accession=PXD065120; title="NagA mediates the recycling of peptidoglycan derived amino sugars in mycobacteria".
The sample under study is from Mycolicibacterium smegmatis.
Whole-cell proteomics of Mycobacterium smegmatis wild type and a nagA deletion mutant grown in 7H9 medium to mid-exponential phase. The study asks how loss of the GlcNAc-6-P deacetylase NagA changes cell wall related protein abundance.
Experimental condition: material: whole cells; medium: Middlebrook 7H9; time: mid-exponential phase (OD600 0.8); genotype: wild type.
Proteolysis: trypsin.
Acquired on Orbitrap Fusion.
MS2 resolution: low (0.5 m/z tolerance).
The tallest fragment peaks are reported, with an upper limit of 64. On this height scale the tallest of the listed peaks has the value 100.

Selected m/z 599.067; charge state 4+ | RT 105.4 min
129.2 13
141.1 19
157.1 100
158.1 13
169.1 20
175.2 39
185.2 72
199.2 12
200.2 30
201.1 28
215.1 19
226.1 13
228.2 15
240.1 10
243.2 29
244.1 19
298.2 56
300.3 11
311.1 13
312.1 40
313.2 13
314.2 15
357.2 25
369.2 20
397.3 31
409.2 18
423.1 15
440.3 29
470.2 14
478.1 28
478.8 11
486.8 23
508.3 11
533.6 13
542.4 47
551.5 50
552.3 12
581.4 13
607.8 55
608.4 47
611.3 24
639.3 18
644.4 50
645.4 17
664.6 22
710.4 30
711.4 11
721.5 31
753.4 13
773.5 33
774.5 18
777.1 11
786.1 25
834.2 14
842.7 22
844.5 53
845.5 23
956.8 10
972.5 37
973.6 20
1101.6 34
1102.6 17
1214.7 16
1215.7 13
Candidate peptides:
1) ALEPAEVLENLLEQAEGFKHR 0.99
PTMs: none
Explained intensity: 52%
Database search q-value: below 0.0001
Source protein: Adenylosuccinate synthetase (purA, A0QQH7)
Species: Mycolicibacterium smegmatis
Observed mass: 2392.239 Da
Residues whose order the peaks leave open: A1-L2, P4-A5, G17-F18
Identified fragments: 175.2: y1 | 185.2: b2 | 312.1: y2 | 314.2: b3 | 440.3: y3 | 486.8: y8^2+ | 551.5: y9^2+ | 581.4: b11-18^2+ | 607.8: y10^2+ | 611.3: b6 | 644.4: y5 | 645.4: y5 isotope | 664.6: y11^2+ | 710.4: b7 | 721.5: y12^2+ | 773.5: y6 | 774.5: y6 isotope | 777.1: y13-18^2+ | 786.1: y13^2+ | 842.7: y14^2+ | 844.5: y7 | 845.5: y7 isotope | 956.8: y16^2+ | 972.5: y8 | 973.6: y8 isotope | 1101.6: y9 | 1102.6: y9 isotope | 1214.7: y10 | 1215.7: y10 isotope